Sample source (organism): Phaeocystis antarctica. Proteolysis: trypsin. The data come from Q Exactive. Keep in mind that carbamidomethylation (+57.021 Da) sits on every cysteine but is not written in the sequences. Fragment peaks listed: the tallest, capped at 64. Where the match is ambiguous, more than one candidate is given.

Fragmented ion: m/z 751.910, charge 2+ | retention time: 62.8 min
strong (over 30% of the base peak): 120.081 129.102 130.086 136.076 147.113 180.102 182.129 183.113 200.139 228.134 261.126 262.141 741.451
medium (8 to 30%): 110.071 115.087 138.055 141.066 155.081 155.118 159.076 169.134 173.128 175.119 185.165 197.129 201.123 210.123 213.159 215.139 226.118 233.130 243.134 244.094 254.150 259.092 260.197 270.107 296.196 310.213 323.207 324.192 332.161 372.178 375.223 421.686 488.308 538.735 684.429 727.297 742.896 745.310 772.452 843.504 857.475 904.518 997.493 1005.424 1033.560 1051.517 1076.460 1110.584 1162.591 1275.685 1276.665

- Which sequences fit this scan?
  QVIEEYGPVIIDK
Assignment confidence: 99%
Not ruled out: none

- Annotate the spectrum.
  a2 200.139 | y1 147.113 | b2 228.134 | y1-H2O 129.102 | y7 741.451 | immonium Y 136.076 | y2 262.141 | y1-NH3 130.086 | int IE 243.134 | b2-H2O 210.123 | y3 375.223 | y11 1275.685 | y10 1162.591 | int PV-CO 169.134 | y8 904.518 | b3-NH3 324.192 | y6 684.429 | y4 488.308 | int GP 155.081 | int PV 197.129 | y9 1033.560 | int VI-CO 185.165 | int PVI 310.213 | int IEE 372.178 | b3-H2O 323.207 | int IE-CO 215.139 | int EE 259.092 | b9-H2O 997.493 | int GPV 254.150 | b10-H2O 1110.584 | int VI 213.159

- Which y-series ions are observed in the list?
  y1, y2, y3, y4, y6, y7, y8, y9, y10 and y11.

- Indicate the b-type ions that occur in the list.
  b2.

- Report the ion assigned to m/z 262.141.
  m/z 262.141 corresponds to y2, i.e. the last 2 residues (DK), charge 1+.